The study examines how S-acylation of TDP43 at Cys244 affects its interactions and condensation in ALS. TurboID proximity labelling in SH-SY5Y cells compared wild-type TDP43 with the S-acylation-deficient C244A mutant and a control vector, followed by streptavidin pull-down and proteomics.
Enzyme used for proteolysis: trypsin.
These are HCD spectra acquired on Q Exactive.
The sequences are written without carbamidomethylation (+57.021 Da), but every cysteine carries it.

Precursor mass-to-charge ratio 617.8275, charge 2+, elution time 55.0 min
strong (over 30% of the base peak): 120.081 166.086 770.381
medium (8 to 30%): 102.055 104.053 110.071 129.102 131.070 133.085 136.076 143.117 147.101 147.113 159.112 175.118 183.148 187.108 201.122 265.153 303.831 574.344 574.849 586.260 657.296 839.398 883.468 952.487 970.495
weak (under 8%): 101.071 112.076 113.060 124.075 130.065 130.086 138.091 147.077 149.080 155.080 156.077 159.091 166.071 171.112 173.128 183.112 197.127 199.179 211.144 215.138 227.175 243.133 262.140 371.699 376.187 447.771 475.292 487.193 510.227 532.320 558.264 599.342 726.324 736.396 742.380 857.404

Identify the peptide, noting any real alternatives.
FSDHVALLSVF [confident, 99%]

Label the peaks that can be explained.
110.071: immonium H; 120.081: immonium F; 143.117: internal VA-CO; 159.112: internal SV-CO; 166.086: y1; 171.112: internal VA; 173.128: internal LS-CO; 183.112: internal LS-H2O; 187.108: internal SV; 199.179: internal LL-CO; 201.122: internal LS; 227.175: internal LL; 265.153: y2; 487.193: b4; 558.264: a5; 586.260: b5; 657.296: b6; 770.381: b7; 883.468: b8; 952.487: b9-H2O; 970.495: b9

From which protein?
ATP-dependent RNA helicase A (DHX9, Q08211), residues 912 to 922.